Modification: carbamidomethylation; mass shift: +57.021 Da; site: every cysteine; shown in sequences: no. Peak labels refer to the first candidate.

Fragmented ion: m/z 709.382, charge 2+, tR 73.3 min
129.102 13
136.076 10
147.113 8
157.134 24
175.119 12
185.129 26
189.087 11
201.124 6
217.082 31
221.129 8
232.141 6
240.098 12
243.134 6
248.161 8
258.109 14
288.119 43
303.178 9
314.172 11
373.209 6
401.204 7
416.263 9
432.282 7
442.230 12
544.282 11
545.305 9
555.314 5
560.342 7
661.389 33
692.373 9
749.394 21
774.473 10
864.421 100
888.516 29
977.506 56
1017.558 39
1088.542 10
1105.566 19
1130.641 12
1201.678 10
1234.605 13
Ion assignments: 147.113 (y1), 248.161 (y2), 432.282 (y4), 560.342 (y5), 661.389 (y6), 774.473 (y7), 888.516 (y8), 1017.558 (y9), 1130.641 (y10), 1201.678 (y11), 217.082 (b2), 288.119 (b3), 401.204 (b4), 129.102 (y1-H2O), 189.087 (a2), 373.209 (a4), 314.172 (EAL internal)
Proposed peptides:
1. SEALENITQALTK (prob. 99%)
Modifications: none | Chemical formula: C60H104N16O23 | Observed mass: 1416.749 Da | Residues the ladder does not order: S1-E2, A10-L11

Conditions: The sample was sourced from Cricetulus griseus. Protease for the digest: trypsin. Mass spectrometer Orbitrap Eclipse, fragmentation HCD.